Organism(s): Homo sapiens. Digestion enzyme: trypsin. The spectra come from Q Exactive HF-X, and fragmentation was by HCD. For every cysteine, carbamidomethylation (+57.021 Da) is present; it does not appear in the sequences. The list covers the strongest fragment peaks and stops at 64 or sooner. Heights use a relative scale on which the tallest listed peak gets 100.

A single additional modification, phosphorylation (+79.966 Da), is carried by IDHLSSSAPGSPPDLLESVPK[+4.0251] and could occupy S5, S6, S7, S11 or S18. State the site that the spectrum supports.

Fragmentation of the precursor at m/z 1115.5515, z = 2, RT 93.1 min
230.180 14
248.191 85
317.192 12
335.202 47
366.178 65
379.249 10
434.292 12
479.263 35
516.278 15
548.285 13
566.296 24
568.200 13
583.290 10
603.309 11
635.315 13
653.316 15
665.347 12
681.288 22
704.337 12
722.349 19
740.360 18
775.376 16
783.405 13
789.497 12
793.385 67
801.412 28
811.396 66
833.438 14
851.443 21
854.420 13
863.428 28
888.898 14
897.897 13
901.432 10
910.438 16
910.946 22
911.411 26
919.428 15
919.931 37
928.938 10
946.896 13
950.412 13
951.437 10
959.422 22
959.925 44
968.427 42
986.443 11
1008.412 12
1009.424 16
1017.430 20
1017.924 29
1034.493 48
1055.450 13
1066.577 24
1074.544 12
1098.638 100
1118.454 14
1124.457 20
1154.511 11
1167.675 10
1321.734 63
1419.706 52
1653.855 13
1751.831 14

Agreement with b7 at 740.360, b8 at 811.396 and y13 at 1419.706 is found for S11 but not for S7. The ion evidence from b7 at 740.360, b8 at 811.396 and y13 at 1419.706 matches a modified S11 and not a modification on S6. Fits S11, not S5: b5 at 566.296, b8 at 811.396 and y13 at 1419.706. The modification resides on S11; written in full, IDHLSSSAPGS[+79.9663]PPDLLESVPK[+4.0251].

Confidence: 99%
Fragment matches:
230.18: y2-H2O
248.19: y2
366.18: b3
434.29: y4
479.26: b4
548.29: b5-H2O
566.30: b5
635.32: b6-H2O
665.35: PPDLLE internal
722.35: b7-H2O
740.36: b7
783.41: a8
789.50: y7
793.39: b8-H2O
811.40: b8
1034.49: b11-H3PO4
1066.58: precursor-H3PO4^2
1098.64: y10
1321.73: y13-H3PO4
1419.71: y13
1653.86: y17-H3PO4
1751.83: y17